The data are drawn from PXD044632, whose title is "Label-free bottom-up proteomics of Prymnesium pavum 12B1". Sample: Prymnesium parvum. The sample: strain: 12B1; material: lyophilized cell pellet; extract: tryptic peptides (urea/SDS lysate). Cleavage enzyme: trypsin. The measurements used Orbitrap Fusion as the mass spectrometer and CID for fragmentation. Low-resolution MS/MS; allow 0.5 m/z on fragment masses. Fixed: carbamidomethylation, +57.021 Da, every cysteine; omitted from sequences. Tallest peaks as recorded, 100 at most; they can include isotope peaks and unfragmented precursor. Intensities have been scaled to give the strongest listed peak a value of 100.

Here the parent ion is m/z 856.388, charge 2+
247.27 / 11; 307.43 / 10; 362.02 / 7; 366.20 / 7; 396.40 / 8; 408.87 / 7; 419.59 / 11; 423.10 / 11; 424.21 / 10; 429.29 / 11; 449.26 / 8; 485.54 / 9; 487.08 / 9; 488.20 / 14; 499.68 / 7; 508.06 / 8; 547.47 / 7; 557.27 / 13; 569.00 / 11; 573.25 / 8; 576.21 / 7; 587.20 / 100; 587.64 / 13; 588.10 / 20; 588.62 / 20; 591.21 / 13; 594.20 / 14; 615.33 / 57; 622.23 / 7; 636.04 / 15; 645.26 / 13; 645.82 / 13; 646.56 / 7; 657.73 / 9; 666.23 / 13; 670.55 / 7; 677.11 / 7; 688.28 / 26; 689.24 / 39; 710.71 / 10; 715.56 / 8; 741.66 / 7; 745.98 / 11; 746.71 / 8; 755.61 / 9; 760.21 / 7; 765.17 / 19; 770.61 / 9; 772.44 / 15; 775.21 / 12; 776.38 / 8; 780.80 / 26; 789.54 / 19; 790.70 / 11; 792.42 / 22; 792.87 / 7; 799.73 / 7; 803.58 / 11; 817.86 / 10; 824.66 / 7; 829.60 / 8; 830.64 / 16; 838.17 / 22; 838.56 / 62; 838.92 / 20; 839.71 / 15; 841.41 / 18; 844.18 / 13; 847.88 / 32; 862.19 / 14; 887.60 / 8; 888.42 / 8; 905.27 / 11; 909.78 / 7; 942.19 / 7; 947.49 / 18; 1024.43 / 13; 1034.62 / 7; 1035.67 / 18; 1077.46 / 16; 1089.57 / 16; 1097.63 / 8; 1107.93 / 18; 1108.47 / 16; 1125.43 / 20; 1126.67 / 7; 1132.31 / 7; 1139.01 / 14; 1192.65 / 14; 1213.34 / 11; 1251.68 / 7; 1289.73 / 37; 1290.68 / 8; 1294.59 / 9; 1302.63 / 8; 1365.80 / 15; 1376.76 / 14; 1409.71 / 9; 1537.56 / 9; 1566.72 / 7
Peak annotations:
| m/z | ion |
|---|---|
| 423.10 | b4+ |
| 573.25 | b6-H2O+ |
| 587.20 | y5+ |
| 591.21 | b6+ |
| 645.26 | y13++ |
| 688.28 | y6+ |
| 689.24 | y14++ |
| 765.17 | b8+ |
| 789.54 | y7+ |
| 790.70 | y7+ iso1 |
| 905.27 | b10-H2O+ |
| 947.49 | y9+ |
| 1024.43 | b11+ |
| 1034.62 | y10+ |
| 1125.43 | b12+ |
| 1192.65 | y12+ |
| 1289.73 | y13+ |
| 1290.68 | y13+ iso1 |
| 1376.76 | y14+ |
| 1537.56 | b16+ |
Best candidate: ATYSPASSSATTPADER (99%)
Mods: none
Chemical formula: C70H110N20O30
Monoisotopic mass: 1710.7697 Da
Matched intensity: 29%
Bonds covered: 10 of 16
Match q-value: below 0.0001
From protein: PX domain-containing protein (AB1Y20_006957, A0AB34J1U6)
Protein's organism: Prymnesium parvum
Neutral mass: 1710.761 Da
Order taken from the database: A1-Y3, S9-A10, P13-E16